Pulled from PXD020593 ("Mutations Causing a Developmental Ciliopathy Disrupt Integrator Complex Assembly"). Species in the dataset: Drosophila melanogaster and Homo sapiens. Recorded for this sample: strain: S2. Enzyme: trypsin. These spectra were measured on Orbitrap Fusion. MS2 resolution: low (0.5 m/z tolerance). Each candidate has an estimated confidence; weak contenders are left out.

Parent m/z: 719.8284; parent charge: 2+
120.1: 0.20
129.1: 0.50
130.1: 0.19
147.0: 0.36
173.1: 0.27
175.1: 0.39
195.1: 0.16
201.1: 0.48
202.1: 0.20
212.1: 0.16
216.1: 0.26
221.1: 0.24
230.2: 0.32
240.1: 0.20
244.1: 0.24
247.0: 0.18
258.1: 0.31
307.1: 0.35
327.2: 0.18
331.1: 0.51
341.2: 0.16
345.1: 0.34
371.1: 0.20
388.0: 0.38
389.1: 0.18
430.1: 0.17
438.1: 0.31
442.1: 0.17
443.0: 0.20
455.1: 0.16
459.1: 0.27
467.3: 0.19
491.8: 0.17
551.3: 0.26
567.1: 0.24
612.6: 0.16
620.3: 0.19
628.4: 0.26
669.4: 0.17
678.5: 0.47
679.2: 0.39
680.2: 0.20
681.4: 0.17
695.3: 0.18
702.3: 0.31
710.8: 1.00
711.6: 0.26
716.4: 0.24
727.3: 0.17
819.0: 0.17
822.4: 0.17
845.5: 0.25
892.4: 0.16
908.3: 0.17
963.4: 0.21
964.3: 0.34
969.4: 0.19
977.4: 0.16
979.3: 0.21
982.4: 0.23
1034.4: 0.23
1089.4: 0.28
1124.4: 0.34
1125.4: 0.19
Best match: QEM[+15.9949]AANVQLMC[+57.0215]K 50%; or QEMAANVQLM[+15.9949]C[+57.0215]K 45%
The doubt is over which residue is modified.
Protein: Integrator complex subunit 8 (IntS8, A1ZAK1) | Precursor neutral mass: 1437.642 Da
Peak assignments for the first candidate: 147.0 (y1), 307.1 (y2), 438.1 (y3), 551.3 (y4), 679.2 (y5), 892.4 (y7), 963.4 (y8), 1034.4 (y9), 258.1 (b2), 129.1 (y1-H2O), 240.1 (b2-H2O), 388.0 (b3-NH3), 459.1 (b4-NH3), 230.2 (a2), 710.8 (precursor-H2O++), 680.2 (y5 13C)